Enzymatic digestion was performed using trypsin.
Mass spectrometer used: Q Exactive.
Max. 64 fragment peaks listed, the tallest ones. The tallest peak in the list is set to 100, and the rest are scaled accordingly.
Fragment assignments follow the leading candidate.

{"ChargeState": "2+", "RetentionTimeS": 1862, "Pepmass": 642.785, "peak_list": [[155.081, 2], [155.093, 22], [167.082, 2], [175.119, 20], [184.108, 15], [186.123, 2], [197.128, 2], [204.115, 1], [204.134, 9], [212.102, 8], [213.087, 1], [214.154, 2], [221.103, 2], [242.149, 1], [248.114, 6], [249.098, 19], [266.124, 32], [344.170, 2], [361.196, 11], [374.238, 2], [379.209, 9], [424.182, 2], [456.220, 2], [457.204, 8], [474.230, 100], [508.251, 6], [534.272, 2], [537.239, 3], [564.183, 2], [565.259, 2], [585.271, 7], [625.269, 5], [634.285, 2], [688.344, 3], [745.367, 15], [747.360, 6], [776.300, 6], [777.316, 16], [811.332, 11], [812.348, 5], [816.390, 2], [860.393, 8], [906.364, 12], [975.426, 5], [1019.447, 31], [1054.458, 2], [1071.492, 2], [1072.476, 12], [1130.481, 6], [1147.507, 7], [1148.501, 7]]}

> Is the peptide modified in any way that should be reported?
No reportable modification.

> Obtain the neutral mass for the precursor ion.
By the relation M = (m/z − 1.00728) × 2, M is 1283.555 Da.

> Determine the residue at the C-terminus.
Arginine, R.

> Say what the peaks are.
y1 +R 175.119; y4 +PSD 474.230; y7 +GMD 777.316; y8 +E 906.364; y9 +L 1019.447; y10 +Q 1147.507; b2 +HQ 266.124; b3 +L 379.209; b4 +E 508.251; b7 +GMD 811.332; y4-18 456.220; y4-17 457.204; y10-17 1130.481; b2-18 248.114; b2-17 249.098; b3-18 361.196; int DP 213.087; int QL-28 214.154; int QL 242.149; y10 M+1 1148.501

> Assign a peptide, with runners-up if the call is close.
HQLEGMDPSDR
Assignment confidence: very strong

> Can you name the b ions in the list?
b2, b3, b4 and b7.

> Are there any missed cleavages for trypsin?
No site was missed.

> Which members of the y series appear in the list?
y1, y4, y7, y8, y9 and y10.